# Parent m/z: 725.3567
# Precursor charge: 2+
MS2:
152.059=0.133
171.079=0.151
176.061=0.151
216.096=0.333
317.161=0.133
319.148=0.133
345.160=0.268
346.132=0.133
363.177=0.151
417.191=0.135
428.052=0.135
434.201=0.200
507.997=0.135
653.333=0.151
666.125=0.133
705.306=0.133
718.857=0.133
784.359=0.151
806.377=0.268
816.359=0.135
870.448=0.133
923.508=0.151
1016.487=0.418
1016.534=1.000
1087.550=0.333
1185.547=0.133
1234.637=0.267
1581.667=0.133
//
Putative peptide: NTFAPLTQWEDK
Probability: 0.90
Lower-ranked matches: none in contention
Modifications: none
Formula: C66H96N16O21
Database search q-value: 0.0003
Protein: Sulfur acceptor protein CsdE (csdE, P0AGF3)
Protein positions: 22-33
Species: Escherichia coli
Neutral mass: 1448.699 Da
Stretches of unproven order: N1-T2, P5-L6, Q8-K12
Identified fragments:
* 216.10 = b2
* 345.16 = b3-H2O
* 346.13 = b3-NH3
* 434.20 = b4
* 705.31 = y5
* 806.38 = y6
* 1016.49 = y8
* 1087.55 = y9

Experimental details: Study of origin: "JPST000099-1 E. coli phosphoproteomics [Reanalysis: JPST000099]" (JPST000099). The sample was obtained from Escherichia coli. Experimental condition: extract: phosphopeptide enrichment. Cleaved with trypsin. The experiment used TripleTOF 5600 as its mass spectrometer.